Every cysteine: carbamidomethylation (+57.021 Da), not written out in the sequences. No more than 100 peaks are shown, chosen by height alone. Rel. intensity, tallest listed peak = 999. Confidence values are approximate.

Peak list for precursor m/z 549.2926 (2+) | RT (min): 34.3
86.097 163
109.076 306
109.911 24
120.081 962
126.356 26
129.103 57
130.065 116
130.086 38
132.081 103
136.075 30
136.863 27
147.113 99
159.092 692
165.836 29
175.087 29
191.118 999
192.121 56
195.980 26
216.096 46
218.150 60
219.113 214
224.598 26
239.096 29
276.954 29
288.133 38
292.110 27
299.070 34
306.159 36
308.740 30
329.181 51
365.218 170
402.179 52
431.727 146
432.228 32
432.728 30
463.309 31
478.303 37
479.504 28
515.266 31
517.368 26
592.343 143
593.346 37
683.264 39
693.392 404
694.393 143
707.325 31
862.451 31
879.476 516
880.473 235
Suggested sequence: AFWTNLFAK (prob. 99%)
Mods: none; Chemical formula: C55H76N12O12; Calculated mass: 1096.5706 Da; Mass error: +0.1 ppm; Protein match: Liver carboxylesterase 1 (CES1, P23141); Residues: 545-553; Taxon: Homo sapiens; Precursor neutral mass: 1096.571 Da; Residues whose order the peaks leave open: A1-F2
Peaks accounted for: 86.097 -> imm. L/I | 120.081 -> imm. F | 129.103 -> y1-H2O | 130.086 -> y1-NH3 | 147.113 -> y1 | 159.092 -> imm. W | 191.118 -> a2 | 192.121 -> a2 13C | 216.096 -> int. TN | 218.150 -> y2 | 219.113 -> b2 | 288.133 -> int. WT | 329.181 -> int. TNL | 365.218 -> y3 | 402.179 -> int. WTN | 431.727 -> y7-NH3++ | 432.228 -> y7-NH3++ 13C | 432.728 -> y7-NH3++ 13C2 | 478.303 -> y4 | 592.343 -> y5 | 593.346 -> y5 13C | 693.392 -> y6 | 694.393 -> y6 13C | 862.451 -> y7-NH3 | 879.476 -> y7 | 880.473 -> y7 13C

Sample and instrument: Species of origin: Homo sapiens. Deep proteome profiling of two hepatocellular carcinoma cell lines, Hep3B and MHCC97H, for the Chinese Human Proteome Project covering chromosomes 1, 8 and 20. Each cell line lysate was digested and separated into 24 fractions, and each was analysed in two technical replicates. Sample conditions: run type: fraction series; strain: MHCC97H; material: cells; health: hepatocellular carcinoma; method: Q Exactive, data-dependent LC-MS/MS; fraction: fraction 22. The peptide ions were fragmented by HCD.